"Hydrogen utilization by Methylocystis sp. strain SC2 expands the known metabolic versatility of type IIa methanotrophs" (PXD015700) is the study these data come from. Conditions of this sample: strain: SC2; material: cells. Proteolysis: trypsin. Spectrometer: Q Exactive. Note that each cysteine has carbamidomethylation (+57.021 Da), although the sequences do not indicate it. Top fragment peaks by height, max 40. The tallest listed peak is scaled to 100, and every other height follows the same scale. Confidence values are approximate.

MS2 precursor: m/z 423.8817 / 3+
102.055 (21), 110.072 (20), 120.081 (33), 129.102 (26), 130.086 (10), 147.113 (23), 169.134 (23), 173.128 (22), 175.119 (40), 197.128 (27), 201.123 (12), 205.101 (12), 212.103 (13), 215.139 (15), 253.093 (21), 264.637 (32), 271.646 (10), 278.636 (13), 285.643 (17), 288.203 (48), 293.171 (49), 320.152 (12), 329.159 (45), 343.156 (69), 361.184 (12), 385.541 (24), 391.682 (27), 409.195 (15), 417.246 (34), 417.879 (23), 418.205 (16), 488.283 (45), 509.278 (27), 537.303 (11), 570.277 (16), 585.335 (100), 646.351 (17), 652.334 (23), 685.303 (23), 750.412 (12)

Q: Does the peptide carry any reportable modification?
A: No, none.

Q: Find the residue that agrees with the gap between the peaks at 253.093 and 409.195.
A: The distance between the peaks is 156.102, which fits the residue mass of arginine (R), 156.101.

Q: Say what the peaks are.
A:
immonium E 102.06
immonium H 110.07
immonium F 120.08
y1 175.12
b3++ 205.10
b2 253.09
b4++ 278.64
y2 288.20
y5++ 293.17
b5++ 343.16
y9+++ 385.54
b6++ 391.68
b3 409.20
y3 417.25
parent-H2O+++ 417.88
parent-NH3+++ 418.21
y4 488.28
y8++ 509.28
HRFE internal 570.28
y5 585.34
b5 685.30

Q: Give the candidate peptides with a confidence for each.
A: DHRFEPAELR [almost certain, 99%]